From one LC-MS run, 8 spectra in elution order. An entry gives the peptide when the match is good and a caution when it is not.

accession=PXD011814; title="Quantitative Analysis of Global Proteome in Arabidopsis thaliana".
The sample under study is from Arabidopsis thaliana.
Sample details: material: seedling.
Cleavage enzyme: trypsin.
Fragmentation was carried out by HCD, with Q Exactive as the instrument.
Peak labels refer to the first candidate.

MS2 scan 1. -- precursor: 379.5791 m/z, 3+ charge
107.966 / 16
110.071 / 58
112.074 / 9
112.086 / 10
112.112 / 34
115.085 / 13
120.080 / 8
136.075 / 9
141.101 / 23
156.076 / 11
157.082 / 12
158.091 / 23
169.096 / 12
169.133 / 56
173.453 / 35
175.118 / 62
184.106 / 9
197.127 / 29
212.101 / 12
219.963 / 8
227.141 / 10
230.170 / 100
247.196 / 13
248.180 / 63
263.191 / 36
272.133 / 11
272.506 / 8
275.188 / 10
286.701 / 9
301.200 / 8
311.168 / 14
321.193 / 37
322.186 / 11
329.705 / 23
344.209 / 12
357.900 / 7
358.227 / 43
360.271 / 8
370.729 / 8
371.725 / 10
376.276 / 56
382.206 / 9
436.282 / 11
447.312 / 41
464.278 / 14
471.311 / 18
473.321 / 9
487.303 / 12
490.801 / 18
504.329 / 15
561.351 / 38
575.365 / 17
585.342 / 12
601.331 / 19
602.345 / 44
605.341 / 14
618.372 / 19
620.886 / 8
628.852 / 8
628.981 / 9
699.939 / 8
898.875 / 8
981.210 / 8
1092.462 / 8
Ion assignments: nothing assigned
Plausible peptides: unidentified

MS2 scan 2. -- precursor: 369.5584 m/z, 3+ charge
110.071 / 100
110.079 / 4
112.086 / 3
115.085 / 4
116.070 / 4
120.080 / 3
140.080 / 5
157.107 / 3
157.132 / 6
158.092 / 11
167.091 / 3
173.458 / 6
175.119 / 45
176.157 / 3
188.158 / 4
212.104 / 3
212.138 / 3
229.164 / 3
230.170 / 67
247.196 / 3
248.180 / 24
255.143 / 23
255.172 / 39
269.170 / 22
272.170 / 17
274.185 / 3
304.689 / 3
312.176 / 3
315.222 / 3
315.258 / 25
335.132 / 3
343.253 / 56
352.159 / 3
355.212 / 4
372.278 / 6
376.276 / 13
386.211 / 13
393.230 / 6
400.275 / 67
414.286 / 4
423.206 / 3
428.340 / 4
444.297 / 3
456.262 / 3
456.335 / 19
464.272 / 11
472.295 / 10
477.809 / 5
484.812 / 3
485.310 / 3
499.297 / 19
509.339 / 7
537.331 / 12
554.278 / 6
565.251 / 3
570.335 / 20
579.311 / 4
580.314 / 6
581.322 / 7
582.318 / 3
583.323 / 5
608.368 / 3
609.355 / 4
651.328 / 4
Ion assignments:
y1 175.119
y2 272.170
y3 386.211
y4 499.297
y5 570.335
b1 343.253
b2 400.275
b3 537.331
b3^2 269.170
b4 608.368
b4^2 304.689
y1-18 157.107
y1-17 158.092
y2-17 255.143
a1 315.258
a2 372.278
a3 509.339
int. NP 212.104
immonium H 110.071
immonium R-17 112.086
whole tag 230.170
Plausible peptides:
- (+229.16)-IGHALNPR | 95%
Formula: C46[13C]4H84N15[15N]O12; Calculated monoisotopic mass: 1105.6559 Da

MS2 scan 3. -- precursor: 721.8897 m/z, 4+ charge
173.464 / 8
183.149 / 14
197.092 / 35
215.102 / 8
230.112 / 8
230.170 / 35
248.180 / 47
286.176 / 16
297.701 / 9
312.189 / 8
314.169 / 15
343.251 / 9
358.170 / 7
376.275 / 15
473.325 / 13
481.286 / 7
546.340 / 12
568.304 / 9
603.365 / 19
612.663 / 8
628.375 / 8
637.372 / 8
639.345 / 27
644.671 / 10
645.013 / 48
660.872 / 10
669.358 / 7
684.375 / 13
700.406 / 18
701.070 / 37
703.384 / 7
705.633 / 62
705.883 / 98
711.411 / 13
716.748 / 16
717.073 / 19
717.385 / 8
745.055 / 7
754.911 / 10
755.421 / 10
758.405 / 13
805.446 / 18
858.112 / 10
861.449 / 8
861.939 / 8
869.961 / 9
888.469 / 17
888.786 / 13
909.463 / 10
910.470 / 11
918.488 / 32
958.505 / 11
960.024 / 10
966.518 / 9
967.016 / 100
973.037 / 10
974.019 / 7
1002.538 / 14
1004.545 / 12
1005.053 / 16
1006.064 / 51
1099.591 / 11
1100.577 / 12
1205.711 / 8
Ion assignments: nothing assigned
Plausible peptides: no peptide assigned

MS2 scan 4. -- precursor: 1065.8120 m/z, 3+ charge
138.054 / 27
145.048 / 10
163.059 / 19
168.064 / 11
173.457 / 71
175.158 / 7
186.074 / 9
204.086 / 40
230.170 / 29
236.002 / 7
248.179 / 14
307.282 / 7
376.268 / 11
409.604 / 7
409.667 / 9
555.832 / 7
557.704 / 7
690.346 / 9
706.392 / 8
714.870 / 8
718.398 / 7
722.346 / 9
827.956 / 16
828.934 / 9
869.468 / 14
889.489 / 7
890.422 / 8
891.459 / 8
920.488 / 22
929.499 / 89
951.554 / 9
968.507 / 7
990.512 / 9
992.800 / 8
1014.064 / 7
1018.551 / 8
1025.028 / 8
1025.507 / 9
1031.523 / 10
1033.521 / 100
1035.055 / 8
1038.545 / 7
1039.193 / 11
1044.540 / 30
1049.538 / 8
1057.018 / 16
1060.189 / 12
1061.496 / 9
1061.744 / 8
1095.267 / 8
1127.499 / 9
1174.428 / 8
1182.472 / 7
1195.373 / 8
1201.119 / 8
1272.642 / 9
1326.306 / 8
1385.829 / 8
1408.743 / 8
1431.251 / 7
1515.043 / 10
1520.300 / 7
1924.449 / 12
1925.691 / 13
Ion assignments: nothing assigned
Plausible peptides: unidentified

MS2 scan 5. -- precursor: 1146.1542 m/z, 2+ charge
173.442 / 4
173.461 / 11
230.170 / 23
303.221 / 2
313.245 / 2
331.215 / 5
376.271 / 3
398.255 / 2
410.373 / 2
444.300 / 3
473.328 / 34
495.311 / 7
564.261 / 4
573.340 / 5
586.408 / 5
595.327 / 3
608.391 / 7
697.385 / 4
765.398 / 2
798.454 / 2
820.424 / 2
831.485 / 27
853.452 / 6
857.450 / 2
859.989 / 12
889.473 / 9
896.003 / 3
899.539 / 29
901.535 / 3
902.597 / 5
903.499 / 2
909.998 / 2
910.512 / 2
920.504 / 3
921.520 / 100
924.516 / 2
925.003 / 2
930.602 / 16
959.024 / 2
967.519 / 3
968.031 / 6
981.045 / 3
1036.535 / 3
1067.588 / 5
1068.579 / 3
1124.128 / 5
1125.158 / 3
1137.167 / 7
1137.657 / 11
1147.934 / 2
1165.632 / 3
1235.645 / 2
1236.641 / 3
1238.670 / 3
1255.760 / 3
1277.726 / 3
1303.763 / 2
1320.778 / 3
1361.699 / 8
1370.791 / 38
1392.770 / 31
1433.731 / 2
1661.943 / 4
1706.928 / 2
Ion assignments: nothing assigned
Plausible peptides: unidentified

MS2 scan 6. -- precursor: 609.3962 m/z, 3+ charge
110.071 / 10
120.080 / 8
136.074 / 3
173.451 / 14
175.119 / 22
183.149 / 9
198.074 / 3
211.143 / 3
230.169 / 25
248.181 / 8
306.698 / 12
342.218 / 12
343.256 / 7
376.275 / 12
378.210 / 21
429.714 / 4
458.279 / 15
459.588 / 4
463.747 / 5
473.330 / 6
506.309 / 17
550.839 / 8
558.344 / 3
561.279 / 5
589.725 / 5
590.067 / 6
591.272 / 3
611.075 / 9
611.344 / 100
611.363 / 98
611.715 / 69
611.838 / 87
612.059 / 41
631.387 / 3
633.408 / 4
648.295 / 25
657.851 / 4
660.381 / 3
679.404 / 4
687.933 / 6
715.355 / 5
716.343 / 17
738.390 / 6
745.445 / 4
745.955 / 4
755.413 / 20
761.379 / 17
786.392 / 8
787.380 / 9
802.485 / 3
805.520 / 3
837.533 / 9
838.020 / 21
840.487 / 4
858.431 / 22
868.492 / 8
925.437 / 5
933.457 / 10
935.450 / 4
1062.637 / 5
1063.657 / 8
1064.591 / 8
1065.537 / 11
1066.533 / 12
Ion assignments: nothing assigned
Plausible peptides: unidentified

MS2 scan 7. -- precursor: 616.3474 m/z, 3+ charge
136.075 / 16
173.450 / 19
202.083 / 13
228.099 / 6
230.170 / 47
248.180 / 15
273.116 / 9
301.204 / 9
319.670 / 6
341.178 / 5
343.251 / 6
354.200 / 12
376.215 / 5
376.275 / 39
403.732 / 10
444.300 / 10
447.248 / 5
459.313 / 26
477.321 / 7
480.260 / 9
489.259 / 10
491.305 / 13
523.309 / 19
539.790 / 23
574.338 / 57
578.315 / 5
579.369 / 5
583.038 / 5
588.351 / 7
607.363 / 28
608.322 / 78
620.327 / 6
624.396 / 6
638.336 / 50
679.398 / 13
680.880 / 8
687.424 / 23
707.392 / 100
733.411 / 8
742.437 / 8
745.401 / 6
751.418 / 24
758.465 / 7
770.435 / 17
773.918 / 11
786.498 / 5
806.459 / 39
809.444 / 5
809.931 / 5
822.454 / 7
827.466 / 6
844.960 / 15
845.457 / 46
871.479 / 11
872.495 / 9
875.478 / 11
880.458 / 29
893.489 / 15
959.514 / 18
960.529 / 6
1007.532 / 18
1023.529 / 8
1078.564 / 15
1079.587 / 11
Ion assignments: nothing assigned
Plausible peptides: none found

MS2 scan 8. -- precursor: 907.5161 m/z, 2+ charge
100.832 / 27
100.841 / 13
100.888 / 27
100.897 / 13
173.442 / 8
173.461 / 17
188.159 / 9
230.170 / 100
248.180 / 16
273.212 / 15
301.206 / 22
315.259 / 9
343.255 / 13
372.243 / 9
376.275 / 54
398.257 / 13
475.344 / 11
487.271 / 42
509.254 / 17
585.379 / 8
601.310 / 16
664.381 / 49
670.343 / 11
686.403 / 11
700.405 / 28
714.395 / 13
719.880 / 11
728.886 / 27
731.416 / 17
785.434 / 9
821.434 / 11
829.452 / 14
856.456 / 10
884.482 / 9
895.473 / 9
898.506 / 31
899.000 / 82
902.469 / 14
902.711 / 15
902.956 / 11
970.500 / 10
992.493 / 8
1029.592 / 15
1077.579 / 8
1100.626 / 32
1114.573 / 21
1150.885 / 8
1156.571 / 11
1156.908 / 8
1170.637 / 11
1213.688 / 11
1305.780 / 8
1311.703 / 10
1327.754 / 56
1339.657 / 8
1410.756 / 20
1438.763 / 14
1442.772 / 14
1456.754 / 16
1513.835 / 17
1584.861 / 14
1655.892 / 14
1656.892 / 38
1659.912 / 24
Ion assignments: nothing assigned
Plausible peptides: unknown